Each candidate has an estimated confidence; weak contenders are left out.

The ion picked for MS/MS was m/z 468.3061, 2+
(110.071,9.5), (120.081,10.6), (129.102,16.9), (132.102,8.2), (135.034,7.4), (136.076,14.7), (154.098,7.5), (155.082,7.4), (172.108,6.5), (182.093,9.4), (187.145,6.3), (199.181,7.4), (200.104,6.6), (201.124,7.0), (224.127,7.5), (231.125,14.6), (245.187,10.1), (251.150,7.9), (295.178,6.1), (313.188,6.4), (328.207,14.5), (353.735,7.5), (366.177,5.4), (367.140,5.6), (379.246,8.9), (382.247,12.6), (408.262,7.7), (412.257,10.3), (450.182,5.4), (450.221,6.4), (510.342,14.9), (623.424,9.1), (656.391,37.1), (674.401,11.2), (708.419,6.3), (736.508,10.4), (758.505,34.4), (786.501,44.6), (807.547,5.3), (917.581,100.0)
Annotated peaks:
mz,ion
110.071,immonium H
132.102,y1
172.108,a2
182.093,b2-H2O
200.104,b2
245.187,y2
295.178,b3-H2O
313.188,b3
379.246,int. LKH
382.247,y3
408.262,b4-H2O
510.342,y4
623.424,y5
674.401,b6-NH3
736.508,y6
786.501,b7-H2O
807.547,y7
What it could be:
1. QALLKHLL	75%
2. QAIIKHLL	20%
3. QAILKHLL	5%
The sequence fits with Ile and with Leu.
Neutral mass: 934.598 Da

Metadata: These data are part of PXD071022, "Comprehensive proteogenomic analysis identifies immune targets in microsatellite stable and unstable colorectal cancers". Species: Homo sapiens. Frozen tumour tissue was homogenised and lysed in CHAPS. MHC I complexes were immunoprecipitated with W6/32, eluted with acid and peptides desalted on C18 stage tips. Runs used a nanoLC Aurora 25 cm C18 column with a 106 min gradient on an Orbitrap Ascend in DDA mode. Experimental condition: material: primary tumor tissue (colon); clinical group: colorectal signet ring cell carcinoma; extract: HLA class I peptides (W6/32 immunoprecipitation). These peptides were analyzed without prior protease digestion. Source instrument: Orbitrap Ascend.